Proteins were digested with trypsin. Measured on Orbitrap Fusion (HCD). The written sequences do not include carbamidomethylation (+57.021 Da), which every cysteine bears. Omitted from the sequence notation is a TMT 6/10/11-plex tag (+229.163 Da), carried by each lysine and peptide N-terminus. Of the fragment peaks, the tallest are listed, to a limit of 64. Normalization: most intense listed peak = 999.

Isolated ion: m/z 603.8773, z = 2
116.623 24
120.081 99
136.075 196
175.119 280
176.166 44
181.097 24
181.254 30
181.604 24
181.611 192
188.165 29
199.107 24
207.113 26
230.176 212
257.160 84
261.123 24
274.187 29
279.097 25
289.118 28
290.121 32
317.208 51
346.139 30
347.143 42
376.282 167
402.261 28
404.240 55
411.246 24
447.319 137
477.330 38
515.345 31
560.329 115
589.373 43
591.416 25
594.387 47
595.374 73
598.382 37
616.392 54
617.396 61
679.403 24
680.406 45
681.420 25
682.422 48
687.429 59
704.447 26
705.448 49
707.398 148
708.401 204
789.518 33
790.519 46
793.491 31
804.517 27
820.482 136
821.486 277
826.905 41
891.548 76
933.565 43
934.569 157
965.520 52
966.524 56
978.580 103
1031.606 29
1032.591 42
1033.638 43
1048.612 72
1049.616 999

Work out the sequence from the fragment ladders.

Precursor m/z = 603.8773, charge = 2+, neutral mass = 1205.740 Da.

From the C-terminus, the y series, with water plus one proton (19.018) as its origin:
y1 175.119: +156.101 = R
y2 274.187: +99.068 = V
y? 704.447: +430.260 = an unread stretch
From the last y ion up to MH+: 502.30 = an unread stretch

Series: b; read from: N-terminus; start: a proton (1.007):
b1 317.208: +316.201 = S with the terminal +229.16
b2 404.240: +87.032 = S
b? 560.329: +156.089 = possibly R, or G + V (order not shown)
b? 707.398: +147.069 = F
b? 820.482: +113.084 = L/I
b? 933.565: +113.083 = L/I
Delta mass, final b ion to full peptide (MH+ minus water): 255.17 = possibly R + V (order not shown)

Joining the ladders at b 404.240 and y 704.447: 99.07 = V
Joining the ladders at b 560.329 and y 704.447: 57.02 = G

The matching peptide is SSVGFLIVR; 1205.733 Da is its calculated mass. The steps do not tell L from I, so the letters chosen there are not shown by the ladders.

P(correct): 99%
Annotation: 175.119 [y1 +R], 274.187 [y2 +V], 704.447 [y6], 402.261 [y7++ +V], 317.208 [b1 +S], 404.240 [b2 +S], 560.329 [b4 +VG], 707.398 [b5 +F], 820.482 [b6 +L], 933.565 [b7 +I], 257.160 [y2-NH3], 687.429 [y6-NH3], 679.403 [a5], 595.374 [precursor-NH3++], 120.081 [immonium F]